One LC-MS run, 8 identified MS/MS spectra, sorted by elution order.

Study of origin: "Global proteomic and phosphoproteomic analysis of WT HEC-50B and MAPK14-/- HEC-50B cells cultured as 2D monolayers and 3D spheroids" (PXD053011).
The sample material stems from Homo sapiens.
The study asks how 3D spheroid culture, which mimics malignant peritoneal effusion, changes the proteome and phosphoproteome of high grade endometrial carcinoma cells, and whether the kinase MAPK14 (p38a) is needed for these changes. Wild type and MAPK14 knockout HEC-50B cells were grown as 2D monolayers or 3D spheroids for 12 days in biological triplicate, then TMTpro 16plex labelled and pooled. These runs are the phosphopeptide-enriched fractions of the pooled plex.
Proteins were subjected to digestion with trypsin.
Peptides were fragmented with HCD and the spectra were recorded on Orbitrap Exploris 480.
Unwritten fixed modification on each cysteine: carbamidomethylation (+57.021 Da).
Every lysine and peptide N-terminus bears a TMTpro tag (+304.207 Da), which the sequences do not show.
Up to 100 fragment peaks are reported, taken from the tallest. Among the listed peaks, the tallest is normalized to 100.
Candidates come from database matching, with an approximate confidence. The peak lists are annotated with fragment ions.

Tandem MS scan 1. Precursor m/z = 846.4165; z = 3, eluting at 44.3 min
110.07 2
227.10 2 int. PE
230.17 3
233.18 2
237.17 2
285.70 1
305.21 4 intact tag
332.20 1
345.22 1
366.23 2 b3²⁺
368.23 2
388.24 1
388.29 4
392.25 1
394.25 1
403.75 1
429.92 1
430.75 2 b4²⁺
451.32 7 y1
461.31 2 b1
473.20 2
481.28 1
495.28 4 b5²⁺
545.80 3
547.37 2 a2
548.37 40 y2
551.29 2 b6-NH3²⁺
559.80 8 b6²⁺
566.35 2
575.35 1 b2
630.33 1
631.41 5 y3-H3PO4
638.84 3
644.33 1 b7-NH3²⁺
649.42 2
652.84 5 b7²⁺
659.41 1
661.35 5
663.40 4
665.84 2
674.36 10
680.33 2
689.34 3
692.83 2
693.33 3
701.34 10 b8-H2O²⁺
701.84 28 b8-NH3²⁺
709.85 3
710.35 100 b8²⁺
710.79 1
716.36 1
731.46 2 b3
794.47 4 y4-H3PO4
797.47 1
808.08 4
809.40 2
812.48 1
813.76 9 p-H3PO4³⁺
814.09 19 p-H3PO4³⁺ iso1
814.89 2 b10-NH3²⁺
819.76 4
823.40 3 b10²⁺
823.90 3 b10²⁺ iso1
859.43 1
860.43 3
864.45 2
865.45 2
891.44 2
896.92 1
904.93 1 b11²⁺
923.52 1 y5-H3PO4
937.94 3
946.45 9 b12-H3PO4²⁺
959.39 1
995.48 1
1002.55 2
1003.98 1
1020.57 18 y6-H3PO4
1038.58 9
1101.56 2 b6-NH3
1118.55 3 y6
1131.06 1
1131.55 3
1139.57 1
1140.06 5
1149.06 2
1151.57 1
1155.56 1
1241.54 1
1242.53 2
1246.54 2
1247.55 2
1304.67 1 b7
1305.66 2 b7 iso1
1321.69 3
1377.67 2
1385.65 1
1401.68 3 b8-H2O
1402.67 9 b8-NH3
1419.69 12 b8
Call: RNREEEWDPEYT[Phospho]PK
P(correct): 0.99
Mass error: +1.3 ppm
Explained intensity: 70%
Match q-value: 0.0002
Neutral mass: 2536.228 Da

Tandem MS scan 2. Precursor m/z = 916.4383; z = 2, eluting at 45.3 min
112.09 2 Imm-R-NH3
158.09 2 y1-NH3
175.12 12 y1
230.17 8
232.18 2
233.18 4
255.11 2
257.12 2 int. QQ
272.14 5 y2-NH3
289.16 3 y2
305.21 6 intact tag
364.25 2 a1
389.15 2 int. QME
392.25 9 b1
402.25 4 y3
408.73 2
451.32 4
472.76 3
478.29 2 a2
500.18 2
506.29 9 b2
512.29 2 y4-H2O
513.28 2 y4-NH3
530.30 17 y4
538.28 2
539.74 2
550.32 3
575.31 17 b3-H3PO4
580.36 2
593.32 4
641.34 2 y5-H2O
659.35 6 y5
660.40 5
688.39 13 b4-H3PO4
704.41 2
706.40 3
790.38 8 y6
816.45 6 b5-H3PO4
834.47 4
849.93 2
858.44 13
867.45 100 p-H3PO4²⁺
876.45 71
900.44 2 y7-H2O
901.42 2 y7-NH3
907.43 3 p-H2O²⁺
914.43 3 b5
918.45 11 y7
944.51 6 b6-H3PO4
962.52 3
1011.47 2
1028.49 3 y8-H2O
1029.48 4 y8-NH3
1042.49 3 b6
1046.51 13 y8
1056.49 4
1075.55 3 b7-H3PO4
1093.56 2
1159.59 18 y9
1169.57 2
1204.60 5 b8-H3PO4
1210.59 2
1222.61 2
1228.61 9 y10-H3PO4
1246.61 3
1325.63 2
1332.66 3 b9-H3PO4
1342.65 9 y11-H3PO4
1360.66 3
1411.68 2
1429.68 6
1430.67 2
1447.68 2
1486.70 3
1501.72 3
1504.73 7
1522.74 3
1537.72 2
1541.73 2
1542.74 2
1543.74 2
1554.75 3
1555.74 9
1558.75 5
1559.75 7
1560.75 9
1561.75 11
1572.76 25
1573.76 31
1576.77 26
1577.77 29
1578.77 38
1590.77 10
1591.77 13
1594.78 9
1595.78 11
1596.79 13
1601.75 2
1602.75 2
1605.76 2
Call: SNS[Phospho]IQQMEQLNR
P(correct): 0.99
Mass error: +0.0 ppm
Explained intensity: 42%
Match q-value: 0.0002
Neutral mass: 1830.862 Da

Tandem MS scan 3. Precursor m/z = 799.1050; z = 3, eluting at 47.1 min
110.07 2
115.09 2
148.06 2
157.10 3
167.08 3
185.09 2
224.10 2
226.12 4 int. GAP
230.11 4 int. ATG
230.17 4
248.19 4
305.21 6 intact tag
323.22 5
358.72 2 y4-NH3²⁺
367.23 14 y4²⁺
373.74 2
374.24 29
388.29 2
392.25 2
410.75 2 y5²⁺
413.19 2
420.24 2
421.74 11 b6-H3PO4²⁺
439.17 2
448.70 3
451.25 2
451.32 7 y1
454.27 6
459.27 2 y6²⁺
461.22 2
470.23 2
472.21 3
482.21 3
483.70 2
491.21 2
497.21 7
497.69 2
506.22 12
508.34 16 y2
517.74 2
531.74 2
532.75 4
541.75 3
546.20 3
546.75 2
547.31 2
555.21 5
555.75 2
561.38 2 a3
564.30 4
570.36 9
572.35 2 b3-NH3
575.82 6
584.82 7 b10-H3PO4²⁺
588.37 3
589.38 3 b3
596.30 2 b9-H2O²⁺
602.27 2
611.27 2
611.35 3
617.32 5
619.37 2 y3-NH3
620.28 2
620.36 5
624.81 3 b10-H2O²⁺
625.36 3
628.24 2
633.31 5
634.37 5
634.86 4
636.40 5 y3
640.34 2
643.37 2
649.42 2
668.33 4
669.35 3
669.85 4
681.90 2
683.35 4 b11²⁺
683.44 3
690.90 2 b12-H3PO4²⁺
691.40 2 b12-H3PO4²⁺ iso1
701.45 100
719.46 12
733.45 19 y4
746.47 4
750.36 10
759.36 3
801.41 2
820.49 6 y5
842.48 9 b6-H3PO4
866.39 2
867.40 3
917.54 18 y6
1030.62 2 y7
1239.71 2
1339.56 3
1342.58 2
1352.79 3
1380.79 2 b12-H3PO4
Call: RGAPSS[Phospho]PATGVLPSPQGK
P(correct): 0.85
Competing matches: RGAPS[Phospho]SPATGVLPSPQGK (0.15)
Mass error: +0.6 ppm
Explained intensity: 30%
Neutral mass: 2394.293 Da

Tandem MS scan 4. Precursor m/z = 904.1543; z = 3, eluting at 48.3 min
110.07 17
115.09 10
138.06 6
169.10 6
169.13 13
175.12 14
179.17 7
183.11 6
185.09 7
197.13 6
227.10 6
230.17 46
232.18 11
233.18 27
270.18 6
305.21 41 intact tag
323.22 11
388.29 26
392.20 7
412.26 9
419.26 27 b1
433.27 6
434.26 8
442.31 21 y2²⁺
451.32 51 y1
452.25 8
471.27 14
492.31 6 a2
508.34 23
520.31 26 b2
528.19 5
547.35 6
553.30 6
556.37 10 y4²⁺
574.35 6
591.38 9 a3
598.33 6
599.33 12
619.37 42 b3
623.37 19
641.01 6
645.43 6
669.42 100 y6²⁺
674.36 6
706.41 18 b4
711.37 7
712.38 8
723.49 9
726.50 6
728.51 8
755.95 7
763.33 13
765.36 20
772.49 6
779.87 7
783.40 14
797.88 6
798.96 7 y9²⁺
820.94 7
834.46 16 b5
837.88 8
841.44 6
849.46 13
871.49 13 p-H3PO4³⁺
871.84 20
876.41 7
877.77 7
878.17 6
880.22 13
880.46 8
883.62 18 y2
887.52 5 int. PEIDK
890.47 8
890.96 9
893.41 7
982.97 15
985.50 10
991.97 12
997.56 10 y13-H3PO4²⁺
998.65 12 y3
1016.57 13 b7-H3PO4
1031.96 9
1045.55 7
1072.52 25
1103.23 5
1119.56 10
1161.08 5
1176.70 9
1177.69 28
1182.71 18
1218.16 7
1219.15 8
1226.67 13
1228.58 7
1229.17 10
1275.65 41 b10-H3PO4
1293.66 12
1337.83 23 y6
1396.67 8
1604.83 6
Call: NTVSQS[Phospho]ISGDPEIDKK
P(correct): 0.99
Mass error: +0.1 ppm
Explained intensity: 38%
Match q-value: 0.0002
Neutral mass: 2709.441 Da

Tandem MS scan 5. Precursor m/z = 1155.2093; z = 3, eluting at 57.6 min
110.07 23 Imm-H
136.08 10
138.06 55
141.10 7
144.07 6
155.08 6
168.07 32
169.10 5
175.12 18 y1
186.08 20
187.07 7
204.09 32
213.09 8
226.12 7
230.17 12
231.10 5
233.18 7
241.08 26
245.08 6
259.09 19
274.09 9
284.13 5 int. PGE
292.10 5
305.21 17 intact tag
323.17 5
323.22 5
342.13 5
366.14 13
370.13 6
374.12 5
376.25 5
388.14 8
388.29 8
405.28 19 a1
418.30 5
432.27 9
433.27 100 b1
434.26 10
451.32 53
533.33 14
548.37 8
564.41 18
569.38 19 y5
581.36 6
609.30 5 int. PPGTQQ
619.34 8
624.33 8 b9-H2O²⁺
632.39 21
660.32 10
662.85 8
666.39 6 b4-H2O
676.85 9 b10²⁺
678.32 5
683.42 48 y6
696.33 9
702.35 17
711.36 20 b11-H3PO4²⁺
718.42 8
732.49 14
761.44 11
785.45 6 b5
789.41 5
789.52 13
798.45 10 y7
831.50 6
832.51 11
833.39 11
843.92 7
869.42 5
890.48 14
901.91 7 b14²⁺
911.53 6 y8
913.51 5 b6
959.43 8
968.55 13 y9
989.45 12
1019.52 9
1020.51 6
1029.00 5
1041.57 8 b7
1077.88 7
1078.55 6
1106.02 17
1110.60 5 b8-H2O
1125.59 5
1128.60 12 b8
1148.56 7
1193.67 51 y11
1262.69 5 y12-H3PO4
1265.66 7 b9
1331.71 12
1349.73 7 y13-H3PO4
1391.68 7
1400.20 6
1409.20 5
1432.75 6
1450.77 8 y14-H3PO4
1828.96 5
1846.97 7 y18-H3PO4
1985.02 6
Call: QPPGTQQSHSS[Phospho]PGEITSS[Phospho]PQGLDNPALLR
P(correct): 0.90
Mass error: -2.4 ppm
Explained intensity: 37%
Neutral mass: 3462.606 Da

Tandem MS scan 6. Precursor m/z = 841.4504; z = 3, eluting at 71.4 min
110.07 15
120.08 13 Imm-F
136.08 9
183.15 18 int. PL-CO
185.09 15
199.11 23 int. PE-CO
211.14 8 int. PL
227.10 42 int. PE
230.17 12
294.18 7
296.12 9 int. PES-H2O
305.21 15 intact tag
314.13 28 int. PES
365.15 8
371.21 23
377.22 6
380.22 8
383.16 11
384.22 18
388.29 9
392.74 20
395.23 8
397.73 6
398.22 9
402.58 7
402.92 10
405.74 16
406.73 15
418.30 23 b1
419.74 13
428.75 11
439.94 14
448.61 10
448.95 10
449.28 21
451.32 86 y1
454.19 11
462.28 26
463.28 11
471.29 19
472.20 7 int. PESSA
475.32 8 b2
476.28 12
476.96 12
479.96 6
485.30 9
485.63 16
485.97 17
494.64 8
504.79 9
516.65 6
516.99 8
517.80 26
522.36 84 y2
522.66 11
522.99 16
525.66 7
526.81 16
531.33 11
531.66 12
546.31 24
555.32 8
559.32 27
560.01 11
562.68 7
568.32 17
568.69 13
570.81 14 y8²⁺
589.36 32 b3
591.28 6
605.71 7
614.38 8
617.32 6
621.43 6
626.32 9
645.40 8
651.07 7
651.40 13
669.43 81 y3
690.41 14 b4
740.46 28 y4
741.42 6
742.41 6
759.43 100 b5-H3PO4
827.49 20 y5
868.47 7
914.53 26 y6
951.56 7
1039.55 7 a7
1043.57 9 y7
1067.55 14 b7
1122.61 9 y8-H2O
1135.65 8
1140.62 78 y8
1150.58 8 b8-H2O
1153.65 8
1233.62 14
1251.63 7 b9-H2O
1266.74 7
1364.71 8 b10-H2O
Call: IGNTS[Phospho]PLTTLPESSAFAK
P(correct): 0.98
Mass error: -1.3 ppm
Explained intensity: 50%
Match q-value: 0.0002
Neutral mass: 2521.329 Da

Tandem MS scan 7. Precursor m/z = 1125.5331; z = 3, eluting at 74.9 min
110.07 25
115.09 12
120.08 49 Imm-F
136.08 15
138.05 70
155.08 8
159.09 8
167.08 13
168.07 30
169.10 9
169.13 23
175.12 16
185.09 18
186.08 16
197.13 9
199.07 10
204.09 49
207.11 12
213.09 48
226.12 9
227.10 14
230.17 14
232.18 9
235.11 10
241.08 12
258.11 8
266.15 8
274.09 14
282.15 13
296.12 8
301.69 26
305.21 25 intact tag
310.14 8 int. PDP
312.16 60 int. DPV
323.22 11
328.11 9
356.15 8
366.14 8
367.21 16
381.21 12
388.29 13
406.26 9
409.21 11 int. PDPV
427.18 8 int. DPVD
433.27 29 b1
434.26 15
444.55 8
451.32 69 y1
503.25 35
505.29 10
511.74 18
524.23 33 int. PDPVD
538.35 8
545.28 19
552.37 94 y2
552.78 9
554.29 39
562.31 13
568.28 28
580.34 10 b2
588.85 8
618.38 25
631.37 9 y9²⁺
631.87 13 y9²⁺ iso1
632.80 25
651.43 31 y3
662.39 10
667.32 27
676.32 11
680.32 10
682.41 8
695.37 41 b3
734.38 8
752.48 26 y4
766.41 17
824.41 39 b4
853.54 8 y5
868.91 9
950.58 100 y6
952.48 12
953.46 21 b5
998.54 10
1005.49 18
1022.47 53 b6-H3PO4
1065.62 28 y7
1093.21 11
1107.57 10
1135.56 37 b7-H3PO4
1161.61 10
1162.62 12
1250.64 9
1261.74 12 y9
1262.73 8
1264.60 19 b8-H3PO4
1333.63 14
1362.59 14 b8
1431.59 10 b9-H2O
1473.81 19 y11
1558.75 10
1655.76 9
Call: QFDEES[Phospho]LESFSSMPDPVDPTTVTK
P(correct): 0.99
Mass error: -1.0 ppm
Explained intensity: 44%
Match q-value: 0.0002
Neutral mass: 3373.577 Da

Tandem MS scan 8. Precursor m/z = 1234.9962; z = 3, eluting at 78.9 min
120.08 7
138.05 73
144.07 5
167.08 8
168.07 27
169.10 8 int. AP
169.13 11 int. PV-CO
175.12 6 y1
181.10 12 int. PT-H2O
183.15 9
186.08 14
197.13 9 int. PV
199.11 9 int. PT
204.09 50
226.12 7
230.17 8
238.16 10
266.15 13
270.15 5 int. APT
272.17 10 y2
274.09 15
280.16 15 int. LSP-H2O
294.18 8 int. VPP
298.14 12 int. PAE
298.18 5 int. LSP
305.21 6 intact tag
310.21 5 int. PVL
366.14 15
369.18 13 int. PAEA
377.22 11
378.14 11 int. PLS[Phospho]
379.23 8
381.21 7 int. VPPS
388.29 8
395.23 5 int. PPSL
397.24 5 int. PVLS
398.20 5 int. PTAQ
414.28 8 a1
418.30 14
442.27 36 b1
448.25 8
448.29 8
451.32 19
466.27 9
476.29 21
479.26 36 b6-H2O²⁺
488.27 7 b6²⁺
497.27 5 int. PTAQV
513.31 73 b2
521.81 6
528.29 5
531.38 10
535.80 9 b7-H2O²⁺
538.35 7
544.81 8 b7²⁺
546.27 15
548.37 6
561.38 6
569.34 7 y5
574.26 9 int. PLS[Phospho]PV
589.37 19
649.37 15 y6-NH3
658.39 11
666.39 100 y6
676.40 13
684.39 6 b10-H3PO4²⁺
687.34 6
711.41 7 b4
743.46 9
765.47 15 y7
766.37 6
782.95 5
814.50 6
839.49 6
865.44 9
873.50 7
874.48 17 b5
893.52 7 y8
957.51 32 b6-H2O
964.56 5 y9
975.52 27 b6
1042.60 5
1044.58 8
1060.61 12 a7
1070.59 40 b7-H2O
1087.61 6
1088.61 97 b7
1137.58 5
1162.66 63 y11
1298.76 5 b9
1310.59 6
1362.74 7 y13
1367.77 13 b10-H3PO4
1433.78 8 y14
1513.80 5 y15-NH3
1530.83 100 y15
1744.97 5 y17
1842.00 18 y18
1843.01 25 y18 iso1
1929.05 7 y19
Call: HAPTYTIPLS[Phospho]PVLSPTLPAEAPTAQVPPSLPR
P(correct): 0.98
Mass error: -2.4 ppm
Explained intensity: 65%
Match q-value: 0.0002
Neutral mass: 3701.967 Da